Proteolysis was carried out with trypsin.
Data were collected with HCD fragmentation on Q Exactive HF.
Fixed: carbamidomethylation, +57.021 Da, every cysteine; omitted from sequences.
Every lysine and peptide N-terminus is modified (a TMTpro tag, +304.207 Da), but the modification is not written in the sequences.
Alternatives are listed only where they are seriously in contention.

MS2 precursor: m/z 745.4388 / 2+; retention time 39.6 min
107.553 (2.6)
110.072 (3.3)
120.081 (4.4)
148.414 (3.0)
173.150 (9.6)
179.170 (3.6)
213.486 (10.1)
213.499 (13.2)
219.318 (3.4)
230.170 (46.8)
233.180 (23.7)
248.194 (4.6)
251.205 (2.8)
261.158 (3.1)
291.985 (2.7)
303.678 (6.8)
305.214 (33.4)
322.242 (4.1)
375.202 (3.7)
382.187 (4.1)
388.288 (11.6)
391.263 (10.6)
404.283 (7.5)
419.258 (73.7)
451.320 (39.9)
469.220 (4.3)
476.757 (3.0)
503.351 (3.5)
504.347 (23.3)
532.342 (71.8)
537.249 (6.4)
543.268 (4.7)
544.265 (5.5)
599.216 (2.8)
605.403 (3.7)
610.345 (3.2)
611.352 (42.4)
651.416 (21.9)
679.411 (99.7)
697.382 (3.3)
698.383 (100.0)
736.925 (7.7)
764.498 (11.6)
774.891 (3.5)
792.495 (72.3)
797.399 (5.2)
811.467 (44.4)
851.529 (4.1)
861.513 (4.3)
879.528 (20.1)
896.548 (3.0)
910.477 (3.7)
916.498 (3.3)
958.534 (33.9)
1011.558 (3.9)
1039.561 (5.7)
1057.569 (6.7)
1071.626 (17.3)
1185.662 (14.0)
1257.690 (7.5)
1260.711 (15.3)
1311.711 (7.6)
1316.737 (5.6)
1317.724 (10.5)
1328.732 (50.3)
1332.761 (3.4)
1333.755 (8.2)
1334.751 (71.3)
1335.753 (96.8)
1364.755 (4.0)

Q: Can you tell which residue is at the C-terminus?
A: Lysine (K)

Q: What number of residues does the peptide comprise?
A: 7 residues in total.

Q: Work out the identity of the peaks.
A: 120.08 [imm(F)], 261.16 [internal LF], 305.21 [cleaved tag], 391.26 [a(1)], 419.26 [b(1)], 451.32 [y(1)], 504.35 [a(2)], 532.34 [b(2)], 611.35 [y(2)], 651.42 [a(3)], 679.41 [b(3)], 698.38 [y(3)], 736.93 [prec-NH3^2+], 764.50 [a(4)], 792.50 [b(4)], 811.47 [y(4)], 851.53 [a(5)], 861.51 [b(5)-H2O], 879.53 [b(5)], 958.53 [y(5)], 1011.56 [a(6)], 1039.56 [b(6)], 1071.63 [y(6)]

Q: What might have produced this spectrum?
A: NLFISCK 0.99

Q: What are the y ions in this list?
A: y1, y2, y3, y4, y5 and y6.

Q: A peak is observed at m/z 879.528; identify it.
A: The ion observed at m/z 879.528 is b(5). It represents the first 5 residues (NLFIS), charge 1+.

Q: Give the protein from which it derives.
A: Lamina-associated polypeptide 2, isoform alpha (TMPO, P42166), residues 275 to 281.